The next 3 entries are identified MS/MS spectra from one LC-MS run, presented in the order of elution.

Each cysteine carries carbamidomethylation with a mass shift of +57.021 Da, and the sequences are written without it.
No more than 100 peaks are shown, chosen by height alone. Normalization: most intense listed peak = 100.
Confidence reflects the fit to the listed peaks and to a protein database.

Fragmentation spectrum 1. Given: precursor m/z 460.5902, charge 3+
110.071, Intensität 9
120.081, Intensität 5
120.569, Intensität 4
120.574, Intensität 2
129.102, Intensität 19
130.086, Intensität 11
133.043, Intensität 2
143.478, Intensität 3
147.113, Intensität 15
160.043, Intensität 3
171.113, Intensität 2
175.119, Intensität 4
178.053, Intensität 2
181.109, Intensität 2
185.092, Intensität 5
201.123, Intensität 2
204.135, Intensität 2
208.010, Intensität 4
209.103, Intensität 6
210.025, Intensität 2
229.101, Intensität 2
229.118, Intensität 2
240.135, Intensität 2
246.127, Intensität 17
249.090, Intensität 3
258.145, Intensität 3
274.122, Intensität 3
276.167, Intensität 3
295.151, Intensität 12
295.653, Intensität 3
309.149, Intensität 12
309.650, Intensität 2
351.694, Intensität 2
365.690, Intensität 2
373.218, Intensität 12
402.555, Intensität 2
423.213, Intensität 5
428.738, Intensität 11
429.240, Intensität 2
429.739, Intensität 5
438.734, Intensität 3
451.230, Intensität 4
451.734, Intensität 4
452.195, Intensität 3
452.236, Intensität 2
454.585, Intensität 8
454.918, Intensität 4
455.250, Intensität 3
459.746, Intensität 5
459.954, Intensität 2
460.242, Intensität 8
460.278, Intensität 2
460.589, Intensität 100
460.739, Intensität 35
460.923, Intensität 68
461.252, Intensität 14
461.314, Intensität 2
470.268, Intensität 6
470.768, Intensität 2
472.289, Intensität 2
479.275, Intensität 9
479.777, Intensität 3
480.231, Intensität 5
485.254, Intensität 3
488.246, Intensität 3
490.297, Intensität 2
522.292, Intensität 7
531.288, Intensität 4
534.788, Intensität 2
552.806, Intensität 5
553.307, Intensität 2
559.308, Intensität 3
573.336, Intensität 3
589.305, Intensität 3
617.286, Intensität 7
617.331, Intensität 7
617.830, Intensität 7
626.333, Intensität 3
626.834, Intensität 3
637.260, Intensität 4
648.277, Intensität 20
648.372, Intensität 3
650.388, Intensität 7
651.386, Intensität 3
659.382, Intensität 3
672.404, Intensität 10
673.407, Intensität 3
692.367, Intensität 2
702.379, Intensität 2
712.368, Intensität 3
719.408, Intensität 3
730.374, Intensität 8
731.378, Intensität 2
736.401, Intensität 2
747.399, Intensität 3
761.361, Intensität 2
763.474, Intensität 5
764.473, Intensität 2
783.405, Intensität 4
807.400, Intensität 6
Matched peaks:
147.113,y1 +K
522.292,y4 +VFE
650.388,y5 +K
763.474,y6 +L
423.213,b3 +RHE
480.231,b4 +G
617.286,b5 +H
309.149,b5(2+)
730.374,b6 +L
365.690,b6(2+)
479.275,b8(2+) +KV
552.806,b9(2+) +F
617.331,b10(2+) +E
129.102,y1-H2O
130.086,y1-NH3
258.145,y2-H2O
712.368,b6-H2O
470.268,b8-H2O(2+)
452.236,a4
702.379,a6
454.585,precursor-H2O(3+)
460.589,precursor(3+)
110.071,imm. H
120.081,imm. F
309.650,b5(2+) isotope
454.918,precursor-H2O(3+) isotope
455.250,precursor-H2O(3+) 2nd isotope
460.923,precursor(3+) isotope
470.768,b8-H2O(2+) isotope
479.777,b8(2+) isotope
553.307,b9(2+) isotope
617.830,b10(2+) isotope
651.386,y5 isotope
731.378,b6 isotope
764.473,y6 isotope
Top candidate: RHEGHLKVFEK, very strong
From protein: Chromosome condensation protein dpy-27 (dpy-27, P48996)

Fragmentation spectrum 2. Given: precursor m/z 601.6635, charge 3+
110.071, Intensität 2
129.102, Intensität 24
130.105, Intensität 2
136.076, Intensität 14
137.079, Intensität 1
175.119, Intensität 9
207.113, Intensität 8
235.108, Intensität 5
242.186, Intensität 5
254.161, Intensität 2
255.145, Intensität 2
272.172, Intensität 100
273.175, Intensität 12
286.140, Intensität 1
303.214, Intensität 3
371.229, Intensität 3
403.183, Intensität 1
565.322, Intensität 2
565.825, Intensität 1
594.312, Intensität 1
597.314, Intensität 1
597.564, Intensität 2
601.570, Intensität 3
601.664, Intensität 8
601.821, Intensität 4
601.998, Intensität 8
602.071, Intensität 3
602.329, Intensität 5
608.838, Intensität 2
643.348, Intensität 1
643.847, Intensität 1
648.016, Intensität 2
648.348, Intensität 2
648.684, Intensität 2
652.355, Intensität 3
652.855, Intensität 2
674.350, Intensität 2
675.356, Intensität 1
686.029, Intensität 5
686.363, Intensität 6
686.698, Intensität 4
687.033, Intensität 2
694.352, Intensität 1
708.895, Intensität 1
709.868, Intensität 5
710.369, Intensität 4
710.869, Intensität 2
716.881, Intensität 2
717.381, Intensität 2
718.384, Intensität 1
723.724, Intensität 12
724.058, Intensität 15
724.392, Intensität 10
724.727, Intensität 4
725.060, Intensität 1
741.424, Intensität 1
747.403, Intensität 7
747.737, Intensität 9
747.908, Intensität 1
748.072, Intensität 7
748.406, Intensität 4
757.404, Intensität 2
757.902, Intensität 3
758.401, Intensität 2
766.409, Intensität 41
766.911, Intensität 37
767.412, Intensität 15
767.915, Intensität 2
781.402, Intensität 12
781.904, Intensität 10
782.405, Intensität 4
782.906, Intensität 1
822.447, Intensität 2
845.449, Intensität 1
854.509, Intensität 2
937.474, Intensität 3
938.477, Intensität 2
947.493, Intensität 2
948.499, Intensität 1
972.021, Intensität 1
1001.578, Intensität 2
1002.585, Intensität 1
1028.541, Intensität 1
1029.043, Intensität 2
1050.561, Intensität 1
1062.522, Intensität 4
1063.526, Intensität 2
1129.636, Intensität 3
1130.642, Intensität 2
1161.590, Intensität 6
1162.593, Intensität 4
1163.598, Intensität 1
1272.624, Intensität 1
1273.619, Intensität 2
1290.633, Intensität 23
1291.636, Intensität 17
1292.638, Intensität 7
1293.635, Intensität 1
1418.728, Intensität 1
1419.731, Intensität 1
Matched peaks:
175.119,y1 +R
272.172,y2 +P
674.350,y6
716.881,y12(2+)
781.402,y13(2+) +E
845.449,y14(2+) +K
242.186,b2 +LK
371.229,b3 +E
741.424,b6 +VDR
854.509,b7 +I
1001.578,b8 +F
1129.636,b9 +Q
565.322,b9(2+)
608.838,b10(2+) +S
652.355,b11(2+) +S
708.895,b12(2+) +I
766.409,b13(2+) +D
254.161,y2-H2O
255.145,y2-NH3
643.348,b11-H2O(2+)
757.404,b13-H2O(2+)
757.902,b13-NH3(2+)
601.664,precursor(3+)
403.183,internal-SSID
273.175,y2 isotope
565.825,b9(2+) isotope
601.998,precursor(3+) isotope
602.329,precursor(3+) 2nd isotope
643.847,b11-H2O(2+) isotope
652.855,b11(2+) isotope
675.356,y6 isotope
717.381,y12(2+) isotope
758.401,b13-NH3(2+) isotope
766.911,b13(2+) isotope
767.412,b13(2+) 2nd isotope
767.915,b13(2+) 3rd isotope
781.904,y13(2+) isotope
782.405,y13(2+) 2nd isotope
782.906,y13(2+) 3rd isotope
1002.585,b8 isotope
1130.642,b9 isotope
Top candidate: LKEVDRIFQSSIDPR, very strong
From protein: Mitotic chromosome and X-chromosome-associated protein mix-1 (mix-1, Q09591)
Probably mixed in: YALNYQRPPLHIDKFDEKR (4+, m/z 601.57): b2 235.108, y2 303.214, y5 694.352, y6 822.447, y7 937.474, y8 1050.561

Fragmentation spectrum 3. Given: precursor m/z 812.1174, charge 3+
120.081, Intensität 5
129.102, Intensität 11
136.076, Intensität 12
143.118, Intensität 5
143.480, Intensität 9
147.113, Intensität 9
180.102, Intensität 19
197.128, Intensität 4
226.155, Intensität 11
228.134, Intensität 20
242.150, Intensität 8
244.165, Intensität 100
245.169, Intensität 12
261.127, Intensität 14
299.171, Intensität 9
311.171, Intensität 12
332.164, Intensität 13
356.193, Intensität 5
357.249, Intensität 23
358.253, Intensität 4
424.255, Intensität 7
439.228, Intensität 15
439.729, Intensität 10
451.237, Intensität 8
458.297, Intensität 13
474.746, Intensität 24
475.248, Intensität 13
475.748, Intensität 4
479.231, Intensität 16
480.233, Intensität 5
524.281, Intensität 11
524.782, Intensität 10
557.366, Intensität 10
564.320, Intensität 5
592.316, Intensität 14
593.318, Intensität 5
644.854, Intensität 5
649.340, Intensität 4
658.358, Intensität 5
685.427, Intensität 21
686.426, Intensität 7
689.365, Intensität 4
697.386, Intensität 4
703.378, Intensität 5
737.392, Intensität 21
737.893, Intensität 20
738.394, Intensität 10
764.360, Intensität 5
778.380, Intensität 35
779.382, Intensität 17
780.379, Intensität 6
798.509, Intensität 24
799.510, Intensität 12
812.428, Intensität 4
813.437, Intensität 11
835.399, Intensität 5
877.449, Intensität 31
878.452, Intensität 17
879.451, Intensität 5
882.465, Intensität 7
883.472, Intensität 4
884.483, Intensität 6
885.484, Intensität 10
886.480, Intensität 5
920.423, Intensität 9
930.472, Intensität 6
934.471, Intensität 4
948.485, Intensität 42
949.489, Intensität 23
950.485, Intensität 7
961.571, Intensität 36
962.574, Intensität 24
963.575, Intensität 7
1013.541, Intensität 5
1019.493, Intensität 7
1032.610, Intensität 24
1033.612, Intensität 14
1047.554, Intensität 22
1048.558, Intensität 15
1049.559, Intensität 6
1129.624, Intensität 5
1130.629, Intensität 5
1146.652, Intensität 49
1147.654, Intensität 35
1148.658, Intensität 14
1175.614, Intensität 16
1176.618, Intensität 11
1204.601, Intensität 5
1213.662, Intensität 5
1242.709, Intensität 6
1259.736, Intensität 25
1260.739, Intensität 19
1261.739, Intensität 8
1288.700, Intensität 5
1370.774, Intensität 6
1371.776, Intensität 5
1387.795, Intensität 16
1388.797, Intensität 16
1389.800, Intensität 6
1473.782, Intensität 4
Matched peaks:
147.113,y1 +K
244.165,y2 +P
357.249,y3 +I
458.297,y4 +T
557.366,y5 +V
685.427,y6 +Q
798.509,y7 +I
961.571,y8 +Y
1032.610,y9 +A
1146.652,y10 +N
1259.736,y11 +L
1387.795,y12 +Q
261.127,b2 +LM[Oxidation]
332.164,b3 +A
479.231,b4 +F
592.316,b5 +I
649.340,b6 +G
778.380,b7 +E
877.449,b8 +V
948.485,b9 +A
1047.554,b10 +V
1175.614,b11 +Q
1288.700,b12 +L
1473.782,b14 +NA
129.102,y1-H2O
226.155,y2-H2O
1129.624,y10-NH3
1242.709,y11-NH3
1370.774,y12-NH3
197.128,b2-CH4SO
884.483,b9-CH4SO
930.472,b9-H2O
451.237,a4
564.320,a5
228.134,internal-VQ
242.150,internal-QL
299.171,internal-AVQ
356.193,internal-QLN
120.081,imm. F
136.076,imm. Y
245.169,y2 isotope
358.253,y3 isotope
480.233,b4 isotope
593.318,b5 isotope
686.426,y6 isotope
779.382,b7 isotope
780.379,b7 2nd isotope
799.510,y7 isotope
878.452,b8 isotope
879.451,b8 2nd isotope
949.489,b9 isotope
950.485,b9 2nd isotope
962.574,y8 isotope
963.575,y8 2nd isotope
1033.612,y9 isotope
1048.558,b10 isotope
1049.559,b10 2nd isotope
1130.629,y10-NH3 isotope
1147.654,y10 isotope
1148.658,y10 2nd isotope
1176.618,b11 isotope
1260.739,y11 isotope
1261.739,y11 2nd isotope
1371.776,y12-NH3 isotope
1388.797,y12 isotope
1389.800,y12 2nd isotope
Top candidate: LM[Oxidation]AFIGEVAVQLNAYIQVTIPK, very strong
From protein: Condensin complex subunit 1 (dpy-28, Q9U2M1)

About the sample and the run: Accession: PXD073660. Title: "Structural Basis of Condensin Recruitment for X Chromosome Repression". Sample source (organism): Caenorhabditis elegans. Conditions of this sample: treatment: BS3 cross-linking; dose: 0.5 mM BS3; extract: in-gel trypsin digest of cross-linked bands. The protease here was trypsin. The experiment used Orbitrap Ascend as its mass spectrometer.